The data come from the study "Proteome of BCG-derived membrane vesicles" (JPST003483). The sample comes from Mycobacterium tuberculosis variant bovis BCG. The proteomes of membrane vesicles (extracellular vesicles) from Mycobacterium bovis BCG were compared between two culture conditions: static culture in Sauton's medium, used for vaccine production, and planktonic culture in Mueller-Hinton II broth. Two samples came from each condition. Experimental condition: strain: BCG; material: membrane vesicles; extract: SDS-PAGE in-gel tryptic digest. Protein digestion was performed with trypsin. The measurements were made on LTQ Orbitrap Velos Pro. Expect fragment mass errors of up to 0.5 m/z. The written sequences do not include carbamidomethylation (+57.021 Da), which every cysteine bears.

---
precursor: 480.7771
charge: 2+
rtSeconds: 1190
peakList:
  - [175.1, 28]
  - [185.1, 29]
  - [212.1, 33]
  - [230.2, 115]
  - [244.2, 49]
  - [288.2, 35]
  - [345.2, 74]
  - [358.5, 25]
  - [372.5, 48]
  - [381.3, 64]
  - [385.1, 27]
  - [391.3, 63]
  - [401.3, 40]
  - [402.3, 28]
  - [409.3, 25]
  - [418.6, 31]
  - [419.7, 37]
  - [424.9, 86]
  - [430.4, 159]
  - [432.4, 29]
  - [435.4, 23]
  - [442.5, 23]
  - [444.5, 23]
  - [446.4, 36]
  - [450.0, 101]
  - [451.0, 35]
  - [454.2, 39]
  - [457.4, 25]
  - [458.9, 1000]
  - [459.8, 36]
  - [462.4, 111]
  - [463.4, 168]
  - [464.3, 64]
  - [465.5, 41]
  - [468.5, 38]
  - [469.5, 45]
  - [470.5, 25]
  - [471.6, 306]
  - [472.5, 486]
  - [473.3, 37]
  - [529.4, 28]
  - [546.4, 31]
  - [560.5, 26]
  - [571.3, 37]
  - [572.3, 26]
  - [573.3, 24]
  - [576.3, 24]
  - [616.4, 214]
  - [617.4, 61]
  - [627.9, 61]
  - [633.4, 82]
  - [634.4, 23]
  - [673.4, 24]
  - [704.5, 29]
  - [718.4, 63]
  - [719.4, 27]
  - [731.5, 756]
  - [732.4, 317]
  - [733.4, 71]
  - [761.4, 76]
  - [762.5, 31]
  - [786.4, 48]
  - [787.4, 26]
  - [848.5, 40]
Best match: TKDSQLLR
ID confidence: 99%
PTMs: none
Calculated monoisotopic mass: 959.5400 Da
Share of listed intensity explained: 39%
Cleavages seen: 7 of 7
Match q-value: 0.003
Species: Mycobacterium tuberculosis
Peak assignments:
| m/z | ion |
|---|---|
| 731.5 | y6 |
| 732.4 | y6 M+1 |
| 471.6 | precursor-H2O(2+) |
| 616.4 | y5 |
| 430.4 | y7(2+) |
| 230.2 | b2 |
| 345.2 | b3 |
| 617.4 | y5 M+1 |
| 786.4 | b7 |
| 401.3 | y3 |
| 288.2 | y2 |
| 212.1 | b2-H2O |
| 432.4 | b4 |
| 175.1 | y1 |
| 529.4 | y4 |
| 787.4 | b7 M+1 |
| 673.4 | b6 |